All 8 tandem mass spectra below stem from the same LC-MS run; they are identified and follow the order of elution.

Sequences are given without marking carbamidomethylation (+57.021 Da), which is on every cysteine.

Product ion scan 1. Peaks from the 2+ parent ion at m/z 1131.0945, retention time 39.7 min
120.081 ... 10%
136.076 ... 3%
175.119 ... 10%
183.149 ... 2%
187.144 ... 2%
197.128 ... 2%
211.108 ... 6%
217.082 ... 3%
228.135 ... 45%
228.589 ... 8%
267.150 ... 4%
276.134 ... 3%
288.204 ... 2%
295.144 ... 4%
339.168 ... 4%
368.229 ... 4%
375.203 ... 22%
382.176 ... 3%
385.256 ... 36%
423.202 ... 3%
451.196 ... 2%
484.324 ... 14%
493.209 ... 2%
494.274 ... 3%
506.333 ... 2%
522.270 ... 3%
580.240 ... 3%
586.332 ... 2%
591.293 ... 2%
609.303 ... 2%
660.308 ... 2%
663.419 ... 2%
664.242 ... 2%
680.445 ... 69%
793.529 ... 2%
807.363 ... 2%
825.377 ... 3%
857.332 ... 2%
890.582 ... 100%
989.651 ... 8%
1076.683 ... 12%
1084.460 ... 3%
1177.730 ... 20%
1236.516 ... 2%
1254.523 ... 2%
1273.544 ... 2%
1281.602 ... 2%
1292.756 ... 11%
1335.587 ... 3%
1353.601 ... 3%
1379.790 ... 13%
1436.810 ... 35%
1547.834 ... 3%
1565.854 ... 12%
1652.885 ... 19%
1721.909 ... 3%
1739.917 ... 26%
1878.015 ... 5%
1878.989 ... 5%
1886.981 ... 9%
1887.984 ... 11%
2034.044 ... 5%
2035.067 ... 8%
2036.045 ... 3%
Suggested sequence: VQFFSSEGSDTSVPIPVVPLR
Assignment confidence: very strong
Modifications: none
Backbone bonds with an ion: 18 of 20
Residues whose order the peaks leave open: V1-Q2, P16-V17
What each peak is:
- 120.08: imm(F)
- 175.12: y1+
- 197.13: internal VP
- 211.11: b2-NH3+
- 217.08: internal SE
- 228.14: b2+
- 267.15: internal FF-CO
- 276.13: internal QF
- 288.20: y2+
- 295.14: internal FF
- 368.23: y3-NH3+
- 375.20: b3+
- 382.18: internal FFS
- 385.26: y3+
- 423.20: internal QFF
- 484.32: y4+
- 494.27: a4+
- 506.33: internal PIPVV
- 522.27: b4+
- 591.29: b5-H2O+
- 609.30: b5+
- 663.42: y6-NH3+
- 680.45: y6+
- 793.53: y7+
- 807.36: b7-H2O+
- 825.38: b7+
- 890.58: y8+
- 989.65: y9+
- 1076.68: y10+
- 1084.46: b10+
- 1177.73: y11+
- 1254.52: b12-H2O+
- 1292.76: y12+
- 1353.60: b13-H2O+
- 1379.79: y13+
- 1436.81: y14+
- 1547.83: y15-H2O+
- 1565.85: y15+
- 1652.89: y16+
- 1721.91: y17-H2O+
- 1739.92: y17+
- 1886.98: y18+
- 1887.98: y18+ isotope
- 2034.04: y19+

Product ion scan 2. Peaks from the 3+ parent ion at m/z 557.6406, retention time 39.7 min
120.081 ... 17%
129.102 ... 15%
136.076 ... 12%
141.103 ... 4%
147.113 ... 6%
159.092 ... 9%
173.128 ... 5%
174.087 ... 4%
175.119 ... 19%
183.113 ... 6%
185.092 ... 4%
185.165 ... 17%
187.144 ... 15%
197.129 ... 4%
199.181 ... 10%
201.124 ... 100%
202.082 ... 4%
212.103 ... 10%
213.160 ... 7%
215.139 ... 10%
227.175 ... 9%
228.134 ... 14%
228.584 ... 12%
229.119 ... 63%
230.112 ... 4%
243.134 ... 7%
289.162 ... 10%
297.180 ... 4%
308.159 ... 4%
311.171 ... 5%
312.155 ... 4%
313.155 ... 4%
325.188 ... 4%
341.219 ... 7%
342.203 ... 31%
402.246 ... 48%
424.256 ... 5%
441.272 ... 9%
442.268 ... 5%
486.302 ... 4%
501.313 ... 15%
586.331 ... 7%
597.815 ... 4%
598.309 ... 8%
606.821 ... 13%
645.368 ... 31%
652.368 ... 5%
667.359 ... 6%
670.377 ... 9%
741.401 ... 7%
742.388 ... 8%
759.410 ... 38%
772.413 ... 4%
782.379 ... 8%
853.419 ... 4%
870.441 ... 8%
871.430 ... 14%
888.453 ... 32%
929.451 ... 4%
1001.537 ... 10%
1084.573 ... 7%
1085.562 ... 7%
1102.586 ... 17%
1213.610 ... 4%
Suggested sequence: DLLVQTLENSGVLNR
Assignment confidence: very strong
Modifications: none
Backbone bonds with an ion: 12 of 14
Residues whose order the peaks leave open: D1-L2, S10-G11
What each peak is:
- 174.09: internal NS-CO
- 175.12: y1+
- 185.17: internal LV-CO
- 187.14: internal TL-CO
- 197.13: internal TL-H2O
- 199.18: internal LL-CO
- 201.12: a2+
- 202.08: internal NS
- 212.10: internal QT-H2O
- 213.16: internal LV
- 215.14: internal TL
- 227.18: internal LL
- 228.13: internal VQ
- 229.12: b2+
- 230.11: internal QT
- 243.13: internal LE
- 289.16: y2+
- 341.22: internal LVQ
- 342.20: b3+
- 402.25: y3+
- 441.27: b4+
- 442.27: internal LVQT
- 501.31: y4+
- 606.82: y11-H2O++
- 645.37: y6+
- 652.37: b6-H2O+
- 670.38: b6+
- 741.40: y7-H2O+
- 742.39: y7-NH3+
- 759.41: y7+
- 870.44: y8-H2O+
- 871.43: y8-NH3+
- 888.45: y8+
- 1001.54: y9+
- 1084.57: y10-H2O+
- 1085.56: y10-NH3+
- 1102.59: y10+
- 1213.61: y11-NH3+

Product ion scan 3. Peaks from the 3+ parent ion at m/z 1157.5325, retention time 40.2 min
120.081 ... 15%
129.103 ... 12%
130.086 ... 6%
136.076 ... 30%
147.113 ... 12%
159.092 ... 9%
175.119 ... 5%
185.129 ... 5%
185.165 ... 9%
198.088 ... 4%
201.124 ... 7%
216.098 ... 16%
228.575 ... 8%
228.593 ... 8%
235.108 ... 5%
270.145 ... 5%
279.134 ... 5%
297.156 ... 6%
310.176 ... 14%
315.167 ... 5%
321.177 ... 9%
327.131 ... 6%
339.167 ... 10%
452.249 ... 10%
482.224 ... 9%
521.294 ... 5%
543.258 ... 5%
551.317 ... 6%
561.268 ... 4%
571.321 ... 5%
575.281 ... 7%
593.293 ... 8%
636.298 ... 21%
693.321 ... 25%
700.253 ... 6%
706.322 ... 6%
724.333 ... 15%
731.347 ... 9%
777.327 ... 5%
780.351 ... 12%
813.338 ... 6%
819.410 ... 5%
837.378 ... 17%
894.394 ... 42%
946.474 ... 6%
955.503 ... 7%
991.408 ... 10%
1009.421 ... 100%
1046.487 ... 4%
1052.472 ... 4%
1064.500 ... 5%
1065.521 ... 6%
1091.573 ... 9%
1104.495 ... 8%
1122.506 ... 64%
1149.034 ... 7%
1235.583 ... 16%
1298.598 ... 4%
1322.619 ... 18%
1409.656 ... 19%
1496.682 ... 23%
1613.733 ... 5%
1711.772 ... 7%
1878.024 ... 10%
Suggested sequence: LAYSSAMLSSAESSLDFSQSSSLLNGGSGPGGDYK
Assignment confidence: strong
Modifications: none
Backbone bonds with an ion: 14 of 34
Residues whose order the peaks leave open: L1-A2, Y3-A6, L8-S13, S14-D16, F17-L23, L24-N25, P30-G31, G32-D33
What each peak is:
- 120.08: imm(F)
- 129.10: y1-H2O+
- 130.09: y1-NH3+
- 136.08: imm(Y)
- 147.11: y1+
- 185.13: b2+
- 310.18: y2+
- 327.13: internal PGGD
- 482.22: y4+
- 561.27: y12++
- 575.28: b6-H2O+
- 593.29: b6+
- 636.30: y6+
- 693.32: y7+
- 706.32: b7-H2O+
- 724.33: b7+
- 780.35: y8+
- 819.41: b8-H2O+
- 837.38: y9+
- 894.39: y10+
- 991.41: y11-NH3+
- 1064.50: b11-H2O+
- 1104.50: y12-NH3+
- 1298.60: b13+
- 1613.73: b16+

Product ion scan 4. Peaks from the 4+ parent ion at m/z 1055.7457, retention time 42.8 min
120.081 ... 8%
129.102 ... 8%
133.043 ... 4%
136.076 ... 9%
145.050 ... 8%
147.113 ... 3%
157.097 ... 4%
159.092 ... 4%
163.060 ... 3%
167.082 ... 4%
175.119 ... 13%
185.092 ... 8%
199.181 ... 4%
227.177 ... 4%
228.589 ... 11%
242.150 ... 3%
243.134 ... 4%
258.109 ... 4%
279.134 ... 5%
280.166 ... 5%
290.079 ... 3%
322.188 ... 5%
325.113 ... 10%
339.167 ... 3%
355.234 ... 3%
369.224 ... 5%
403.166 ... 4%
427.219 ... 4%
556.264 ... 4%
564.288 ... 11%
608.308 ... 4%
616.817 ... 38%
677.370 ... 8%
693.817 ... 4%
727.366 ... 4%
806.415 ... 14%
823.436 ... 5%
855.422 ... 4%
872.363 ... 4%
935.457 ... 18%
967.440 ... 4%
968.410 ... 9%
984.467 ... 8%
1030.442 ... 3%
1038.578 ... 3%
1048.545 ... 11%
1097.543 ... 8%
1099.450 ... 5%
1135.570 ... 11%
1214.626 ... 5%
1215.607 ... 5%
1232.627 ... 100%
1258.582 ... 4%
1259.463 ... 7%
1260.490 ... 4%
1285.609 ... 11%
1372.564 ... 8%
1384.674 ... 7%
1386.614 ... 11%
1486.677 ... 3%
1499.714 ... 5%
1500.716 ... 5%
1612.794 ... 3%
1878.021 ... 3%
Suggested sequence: LLQEQDQELCEILCMPHYDIDSASVPSLEELNQFR
Assignment confidence: very strong
Modifications: only the fixed ones
Backbone bonds with an ion: 18 of 34
Residues whose order the peaks leave open: E4-D6, C10-E11, C14-V25, N32-Q33
What each peak is:
- 120.08: imm(F)
- 133.04: imm(C(cam))
- 136.08: imm(Y)
- 157.10: internal PS-CO
- 167.08: internal PS-H2O
- 175.12: y1+
- 185.09: internal PS
- 199.18: a2+
- 227.18: b2+
- 242.15: internal LQ
- 243.13: internal EL
- 258.11: internal QE
- 290.08: internal CE
- 322.19: y2+
- 355.23: b3+
- 403.17: internal ELC
- 427.22: internal PSLE
- 556.26: internal PSLEE
- 564.29: y4+
- 608.31: y10-NH3++
- 616.82: y10++
- 677.37: y5+
- 727.37: b6+
- 806.42: y6+
- 855.42: b7+
- 935.46: y7+
- 967.44: b8-NH3+
- 984.47: b8+
- 1048.55: y8+
- 1097.54: b9+
- 1135.57: y9+
- 1214.63: y10-H2O+
- 1215.61: y10-NH3+
- 1232.63: y10+
- 1386.61: b11+
- 1499.71: b12+
- 1500.72: b12+ isotope
- 1612.79: b13+

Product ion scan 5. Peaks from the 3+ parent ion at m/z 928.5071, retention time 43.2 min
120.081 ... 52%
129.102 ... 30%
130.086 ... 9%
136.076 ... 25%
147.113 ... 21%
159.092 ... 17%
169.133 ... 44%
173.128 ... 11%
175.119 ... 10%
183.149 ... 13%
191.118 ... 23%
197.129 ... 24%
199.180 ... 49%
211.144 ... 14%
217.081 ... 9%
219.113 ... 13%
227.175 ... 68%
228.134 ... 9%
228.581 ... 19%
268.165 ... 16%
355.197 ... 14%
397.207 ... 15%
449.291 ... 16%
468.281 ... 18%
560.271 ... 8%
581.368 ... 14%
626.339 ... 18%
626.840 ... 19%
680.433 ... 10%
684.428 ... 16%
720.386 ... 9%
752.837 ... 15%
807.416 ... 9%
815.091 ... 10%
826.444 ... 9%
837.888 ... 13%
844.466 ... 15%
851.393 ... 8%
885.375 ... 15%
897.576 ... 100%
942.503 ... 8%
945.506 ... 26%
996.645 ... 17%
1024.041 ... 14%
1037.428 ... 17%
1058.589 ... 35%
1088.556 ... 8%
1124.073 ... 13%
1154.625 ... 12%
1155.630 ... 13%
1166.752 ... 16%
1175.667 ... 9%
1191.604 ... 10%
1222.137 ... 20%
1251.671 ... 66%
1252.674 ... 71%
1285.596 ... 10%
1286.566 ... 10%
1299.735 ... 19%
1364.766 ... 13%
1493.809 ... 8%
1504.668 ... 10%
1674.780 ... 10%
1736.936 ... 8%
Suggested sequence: AFSEADMERPLQELGLVPSAVLIVAK
Assignment confidence: strong
Modifications: none
Backbone bonds with an ion: 8 of 25
Residues whose order the peaks leave open: A1-F2, S3-R9, P10-E13, P18-A25
What each peak is:
- 120.08: imm(F)
- 129.10: y1-H2O+
- 130.09: y1-NH3+
- 147.11: y1+
- 191.12: a2+
- 219.11: b2+
- 355.20: internal VPSA
- 449.29: y9++
- 468.28: internal PSAVL
- 581.37: internal PSAVLI
- 752.84: b13++
- 837.89: b15++
- 897.58: y9+
- 996.65: y10+
- 1037.43: b9+
- 1166.75: y12+
- 1504.67: b13+
- 1674.78: b15+

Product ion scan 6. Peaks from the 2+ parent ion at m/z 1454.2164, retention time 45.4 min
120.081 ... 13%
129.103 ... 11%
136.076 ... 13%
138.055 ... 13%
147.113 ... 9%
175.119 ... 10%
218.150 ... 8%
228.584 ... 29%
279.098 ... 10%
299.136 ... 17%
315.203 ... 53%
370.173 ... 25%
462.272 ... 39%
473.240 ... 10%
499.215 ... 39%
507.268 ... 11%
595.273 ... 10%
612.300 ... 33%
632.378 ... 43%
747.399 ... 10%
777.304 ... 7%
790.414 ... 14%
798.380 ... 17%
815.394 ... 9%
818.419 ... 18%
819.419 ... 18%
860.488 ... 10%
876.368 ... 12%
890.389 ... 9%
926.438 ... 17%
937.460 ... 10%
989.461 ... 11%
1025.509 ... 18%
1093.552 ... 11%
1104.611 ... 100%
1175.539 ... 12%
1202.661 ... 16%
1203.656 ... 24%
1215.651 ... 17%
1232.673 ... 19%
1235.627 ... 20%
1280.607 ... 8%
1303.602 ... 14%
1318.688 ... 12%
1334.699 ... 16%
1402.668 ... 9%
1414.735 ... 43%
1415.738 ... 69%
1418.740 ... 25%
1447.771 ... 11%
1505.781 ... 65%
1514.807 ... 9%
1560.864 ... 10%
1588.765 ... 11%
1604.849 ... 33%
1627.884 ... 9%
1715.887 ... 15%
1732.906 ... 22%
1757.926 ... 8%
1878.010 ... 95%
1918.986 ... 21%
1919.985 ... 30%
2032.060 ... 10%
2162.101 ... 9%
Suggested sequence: YDVPSNAELWQVSWQPFLDGIFPAK
Assignment confidence: very strong
Modifications: none
Backbone bonds with an ion: 16 of 24
Residues whose order the peaks leave open: Y1-D2, V3-E8, P16-F17, G20-I21
What each peak is:
- 120.08: imm(F)
- 129.10: y1-H2O+
- 136.08: imm(Y)
- 147.11: y1+
- 218.15: y2+
- 279.10: b2+
- 299.14: internal PSN
- 315.20: y3+
- 370.17: internal PSNA
- 462.27: y4+
- 473.24: internal PFLD
- 499.22: internal PSNAE
- 612.30: internal PSNAEL
- 632.38: y6+
- 747.40: y7+
- 860.49: y8+
- 876.37: b8+
- 989.46: b9+
- 1104.61: y10+
- 1175.54: b10+
- 1215.65: y11-NH3+
- 1232.67: y11+
- 1303.60: b11+
- 1402.67: b12+
- 1418.74: y12+
- 1505.78: y13+
- 1604.85: y14+
- 1715.89: y15-NH3+
- 1732.91: y15+
- 1918.99: y16+
- 1919.99: y16+ isotope
- 2032.06: y17+

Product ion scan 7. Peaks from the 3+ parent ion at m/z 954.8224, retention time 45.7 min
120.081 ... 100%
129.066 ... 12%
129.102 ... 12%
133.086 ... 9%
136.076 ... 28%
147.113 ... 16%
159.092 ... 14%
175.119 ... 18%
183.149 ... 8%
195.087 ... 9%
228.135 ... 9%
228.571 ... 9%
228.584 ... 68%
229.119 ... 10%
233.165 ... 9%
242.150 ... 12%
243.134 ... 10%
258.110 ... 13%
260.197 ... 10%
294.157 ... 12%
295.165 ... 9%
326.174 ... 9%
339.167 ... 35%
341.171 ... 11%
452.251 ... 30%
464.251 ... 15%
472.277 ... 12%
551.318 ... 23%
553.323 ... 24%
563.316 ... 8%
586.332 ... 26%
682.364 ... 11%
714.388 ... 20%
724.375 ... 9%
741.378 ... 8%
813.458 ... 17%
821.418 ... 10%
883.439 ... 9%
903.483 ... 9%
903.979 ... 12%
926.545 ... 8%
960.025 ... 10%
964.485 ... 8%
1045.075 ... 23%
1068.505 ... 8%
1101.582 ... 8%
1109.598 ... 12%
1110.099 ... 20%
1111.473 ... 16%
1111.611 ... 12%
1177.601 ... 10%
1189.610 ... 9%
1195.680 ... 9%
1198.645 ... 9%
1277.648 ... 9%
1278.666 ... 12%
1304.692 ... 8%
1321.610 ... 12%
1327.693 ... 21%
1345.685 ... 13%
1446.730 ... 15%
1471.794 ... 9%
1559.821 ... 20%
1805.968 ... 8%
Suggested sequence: GAENCLEGLIFVITGVLESIERDEAK
Assignment confidence: strong
Modifications: only the fixed ones
Backbone bonds with an ion: 11 of 25
Residues whose order the peaks leave open: G1-A2, N4-L6, G8-L9, F11-V12, G15-V16, L17-A25
What each peak is:
- 120.08: imm(F)
- 129.07: b2+
- 129.10: y1-H2O+
- 147.11: y1+
- 258.11: b3+
- 903.48: y16++
- 903.98: y16++ isotope
- 960.03: y17++
- 1045.08: y19++
- 1109.60: y20++
- 1110.10: y20++ isotope
- 1189.61: y10+
- 1327.69: y12-H2O+
- 1345.69: y12+
- 1446.73: y13+
- 1559.82: y14+
- 1805.97: y16+

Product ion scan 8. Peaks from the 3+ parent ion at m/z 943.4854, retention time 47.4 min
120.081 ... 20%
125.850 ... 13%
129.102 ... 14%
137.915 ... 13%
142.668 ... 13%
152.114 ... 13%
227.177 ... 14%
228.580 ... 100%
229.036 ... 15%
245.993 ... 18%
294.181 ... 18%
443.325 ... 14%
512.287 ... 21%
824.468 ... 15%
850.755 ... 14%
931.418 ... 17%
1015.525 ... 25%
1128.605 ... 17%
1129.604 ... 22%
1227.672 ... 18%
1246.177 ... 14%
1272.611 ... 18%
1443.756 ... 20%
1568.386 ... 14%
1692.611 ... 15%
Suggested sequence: LKDCGEDLLVEISEVLFNELAFFK
Assignment confidence: strong
Modifications: only the fixed ones
Backbone bonds with an ion: 8 of 23
Residues whose order the peaks leave open: L1-L8, L9-E11, S13-E14, F17-L20, A21-F22, F23-K24
What each peak is:
- 120.08: imm(F)
- 129.10: y1-H2O+
- 294.18: y2+
- 512.29: y4+
- 931.42: b8+
- 1015.53: y8+
- 1128.61: y9+
- 1129.60: y9+ isotope
- 1227.67: y10+
- 1272.61: b11+
- 1443.76: y12+

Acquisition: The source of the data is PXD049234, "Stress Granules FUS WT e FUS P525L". The sample was obtained from Homo sapiens. The study characterises the protein content of stress granules in a neural human cell model carrying wild-type FUS or the ALS-linked FUS P525L mutant. Stress granules induced by arsenite were immunoprecipitated through GFP-tagged G3BP1, with beads-only controls, in triplicate. The sample: material: stress granule immunoprecipitate; genotype: FUS P525L; treatment: anti-GFP pull-down (GFP-G3BP1); stress: sodium arsenite 0.5 mM. For digestion, trypsin was used. The mass spectrometer used was Orbitrap Exploris 480, with HCD as the fragmentation method.